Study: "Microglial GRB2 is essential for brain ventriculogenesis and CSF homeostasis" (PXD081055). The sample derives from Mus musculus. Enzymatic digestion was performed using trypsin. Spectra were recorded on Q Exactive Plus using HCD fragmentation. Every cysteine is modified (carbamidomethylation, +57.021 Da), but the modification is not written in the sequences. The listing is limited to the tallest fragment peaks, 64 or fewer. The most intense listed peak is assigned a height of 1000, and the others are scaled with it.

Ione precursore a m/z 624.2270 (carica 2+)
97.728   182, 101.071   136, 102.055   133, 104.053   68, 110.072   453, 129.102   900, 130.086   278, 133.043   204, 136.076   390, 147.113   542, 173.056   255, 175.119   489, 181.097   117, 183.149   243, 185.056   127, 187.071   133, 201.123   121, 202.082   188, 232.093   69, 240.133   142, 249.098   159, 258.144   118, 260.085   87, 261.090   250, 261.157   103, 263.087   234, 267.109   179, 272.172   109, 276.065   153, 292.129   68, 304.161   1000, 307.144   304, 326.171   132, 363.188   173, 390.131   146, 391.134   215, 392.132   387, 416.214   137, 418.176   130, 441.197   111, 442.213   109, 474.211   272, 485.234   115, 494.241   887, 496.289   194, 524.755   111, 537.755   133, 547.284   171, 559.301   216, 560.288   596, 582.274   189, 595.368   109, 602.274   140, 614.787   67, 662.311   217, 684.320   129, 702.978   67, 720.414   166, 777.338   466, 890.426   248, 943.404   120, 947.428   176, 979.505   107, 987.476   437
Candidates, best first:
* CDM[Oxidation]DQFQCK (0.90)
Mods: oxidation on M3
Matched intensity: 20%
Backbone bonds with an ion: 4 of 8
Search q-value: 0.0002
Source protein: Prolow-density lipoprotein receptor-related protein 1 (Lrp1, Q91ZX7)
Location: 3614-3622
Species: Mus musculus
Measured neutral mass: 1246.439 Da
Fragment annotation: 101.071 is imm Q; 104.053 is imm M; 129.102 is y1-H2O; 130.086 is y1-NH3; 133.043 is a1; 147.113 is y1; 276.065 is b2; 307.144 is y2; 418.176 is y3-NH3; 582.274 is y4